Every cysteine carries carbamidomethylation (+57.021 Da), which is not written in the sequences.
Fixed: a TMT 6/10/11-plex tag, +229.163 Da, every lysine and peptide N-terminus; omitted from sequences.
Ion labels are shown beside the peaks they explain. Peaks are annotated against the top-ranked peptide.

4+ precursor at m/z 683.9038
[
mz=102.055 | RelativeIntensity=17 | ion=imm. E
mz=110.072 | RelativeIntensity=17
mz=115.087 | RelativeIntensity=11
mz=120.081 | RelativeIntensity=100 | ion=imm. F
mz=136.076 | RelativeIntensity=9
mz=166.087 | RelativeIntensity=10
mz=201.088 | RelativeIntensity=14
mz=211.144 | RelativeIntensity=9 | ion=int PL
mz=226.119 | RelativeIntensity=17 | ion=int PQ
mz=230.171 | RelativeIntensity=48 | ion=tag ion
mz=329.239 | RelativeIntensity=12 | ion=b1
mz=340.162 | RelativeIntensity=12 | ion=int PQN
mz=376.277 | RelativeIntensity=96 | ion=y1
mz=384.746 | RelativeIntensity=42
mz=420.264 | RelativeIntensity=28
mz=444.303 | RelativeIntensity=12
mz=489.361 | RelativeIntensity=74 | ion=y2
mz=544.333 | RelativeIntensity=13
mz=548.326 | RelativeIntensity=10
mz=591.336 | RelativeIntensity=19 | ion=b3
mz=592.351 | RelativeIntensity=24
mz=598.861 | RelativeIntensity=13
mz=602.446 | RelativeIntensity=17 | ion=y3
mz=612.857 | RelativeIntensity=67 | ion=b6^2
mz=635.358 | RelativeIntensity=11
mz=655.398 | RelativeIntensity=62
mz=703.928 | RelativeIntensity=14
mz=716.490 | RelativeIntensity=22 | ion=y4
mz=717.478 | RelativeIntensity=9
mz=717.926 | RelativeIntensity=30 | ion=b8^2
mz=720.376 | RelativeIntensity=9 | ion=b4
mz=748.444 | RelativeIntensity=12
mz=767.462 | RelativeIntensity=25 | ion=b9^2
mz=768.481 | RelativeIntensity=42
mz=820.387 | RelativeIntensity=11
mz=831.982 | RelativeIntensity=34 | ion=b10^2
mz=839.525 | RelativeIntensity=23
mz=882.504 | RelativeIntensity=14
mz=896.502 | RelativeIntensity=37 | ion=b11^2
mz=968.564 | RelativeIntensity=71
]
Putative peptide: VFDEFKPLVEEPQNLIK
How sure: firm, 99%
PTMs: only the fixed ones; Theoretical neutral mass: 2731.5769 Da; Precursor mass error: +3.4 ppm; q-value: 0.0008; From protein: Albumin (ALB, P02768); Organism: Homo sapiens; Residues the ladder does not order: F2-D3, F5-K6, P7-L8, P12-Q13

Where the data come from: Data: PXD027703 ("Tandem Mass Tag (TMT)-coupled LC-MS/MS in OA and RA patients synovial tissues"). The sample derives from Homo sapiens. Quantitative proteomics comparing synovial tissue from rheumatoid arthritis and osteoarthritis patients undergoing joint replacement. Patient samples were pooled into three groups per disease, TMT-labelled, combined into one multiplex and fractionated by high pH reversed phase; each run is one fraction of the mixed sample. Sample details: run type: fraction series; material: synovial tissue; mixed groups: rheumatoid arthritis pools and osteoarthritis pools; extract: high pH reversed-phase peptide fraction. The proteins had been digested by trypsin. Acquisition details: instrument Q Exactive, fragmentation HCD.